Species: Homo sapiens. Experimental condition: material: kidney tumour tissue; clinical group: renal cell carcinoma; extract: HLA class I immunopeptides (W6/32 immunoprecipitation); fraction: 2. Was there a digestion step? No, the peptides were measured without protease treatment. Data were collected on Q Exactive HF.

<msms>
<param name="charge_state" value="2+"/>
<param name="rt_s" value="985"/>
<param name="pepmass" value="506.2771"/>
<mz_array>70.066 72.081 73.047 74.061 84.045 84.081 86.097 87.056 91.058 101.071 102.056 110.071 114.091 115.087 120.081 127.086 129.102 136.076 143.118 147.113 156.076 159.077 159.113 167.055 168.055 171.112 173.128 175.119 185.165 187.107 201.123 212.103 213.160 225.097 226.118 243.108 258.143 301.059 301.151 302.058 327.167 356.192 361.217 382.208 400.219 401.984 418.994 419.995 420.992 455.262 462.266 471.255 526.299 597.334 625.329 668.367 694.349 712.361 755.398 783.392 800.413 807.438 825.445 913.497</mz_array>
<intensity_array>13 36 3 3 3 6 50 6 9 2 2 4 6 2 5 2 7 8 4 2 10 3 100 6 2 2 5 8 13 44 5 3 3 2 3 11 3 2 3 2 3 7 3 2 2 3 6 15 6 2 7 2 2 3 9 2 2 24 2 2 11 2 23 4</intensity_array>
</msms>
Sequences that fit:
#1 SVLSYTSVR	firm, 99%
Theoretical neutral mass: 1010.5397 Da
Matched intensity: 63%
From protein: Phosphatidylinositol 3,4,5-trisphosphate-dependent Rac exchanger 1 protein (PREX1, Q8TCU6)
Fragment matches:
72.081,V immonium
74.061,T immonium
86.097,L/I immonium
136.076,Y immonium
159.113,a2
173.128,internal LS-CO
175.119,y1
185.165,internal VL-CO
187.107,b2
201.123,internal LS
213.160,internal VL
361.217,y3
462.266,y4
625.329,y5
694.349,y6-H2O
712.361,y6
807.438,y7-H2O
825.445,y7